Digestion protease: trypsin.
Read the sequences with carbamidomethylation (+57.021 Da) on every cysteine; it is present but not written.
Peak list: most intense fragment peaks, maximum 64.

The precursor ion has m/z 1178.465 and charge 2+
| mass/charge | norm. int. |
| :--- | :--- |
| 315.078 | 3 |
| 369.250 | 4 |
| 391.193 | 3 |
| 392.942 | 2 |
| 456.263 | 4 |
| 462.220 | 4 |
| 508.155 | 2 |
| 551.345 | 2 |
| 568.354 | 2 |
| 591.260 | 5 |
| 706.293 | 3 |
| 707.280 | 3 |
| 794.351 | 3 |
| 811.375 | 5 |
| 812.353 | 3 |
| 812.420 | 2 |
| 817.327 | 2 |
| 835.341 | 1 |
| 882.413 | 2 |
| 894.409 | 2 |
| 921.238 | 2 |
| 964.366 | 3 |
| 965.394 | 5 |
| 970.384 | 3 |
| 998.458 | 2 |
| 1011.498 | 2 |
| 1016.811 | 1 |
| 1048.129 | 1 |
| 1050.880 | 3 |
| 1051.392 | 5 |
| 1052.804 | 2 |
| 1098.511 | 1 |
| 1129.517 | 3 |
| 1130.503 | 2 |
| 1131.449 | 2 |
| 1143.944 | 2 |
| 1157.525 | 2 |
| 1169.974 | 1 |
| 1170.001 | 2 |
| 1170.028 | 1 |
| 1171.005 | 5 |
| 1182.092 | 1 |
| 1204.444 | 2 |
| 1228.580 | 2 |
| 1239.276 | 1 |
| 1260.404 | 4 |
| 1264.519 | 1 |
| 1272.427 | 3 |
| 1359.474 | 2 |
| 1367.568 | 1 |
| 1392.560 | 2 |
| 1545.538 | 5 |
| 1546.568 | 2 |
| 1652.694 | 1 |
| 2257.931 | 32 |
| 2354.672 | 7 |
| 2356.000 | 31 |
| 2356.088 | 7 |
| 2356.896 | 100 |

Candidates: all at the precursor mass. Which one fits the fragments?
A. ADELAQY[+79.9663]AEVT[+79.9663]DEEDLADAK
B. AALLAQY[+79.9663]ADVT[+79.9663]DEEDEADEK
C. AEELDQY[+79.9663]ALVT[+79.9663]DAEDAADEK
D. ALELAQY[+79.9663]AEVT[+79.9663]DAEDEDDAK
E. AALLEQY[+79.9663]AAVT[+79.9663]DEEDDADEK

B fits best.

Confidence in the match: almost certain
Interpreted peaks:
462.22,y4+
591.26,y5+ +E
706.29,y6+ +D
835.34,y7+ +E
964.37,y8+ +E
1260.40,y10+ +T[+79.9663]D
1359.47,y11+ +V
1545.54,y13+ +AD
1050.88,y17++
369.25,b4+
568.35,b6+ +AQ
811.38,b7+ +Y[+79.9663]
882.41,b8+ +A
1392.56,b12+
817.33,y7-H2O+
794.35,b7-NH3+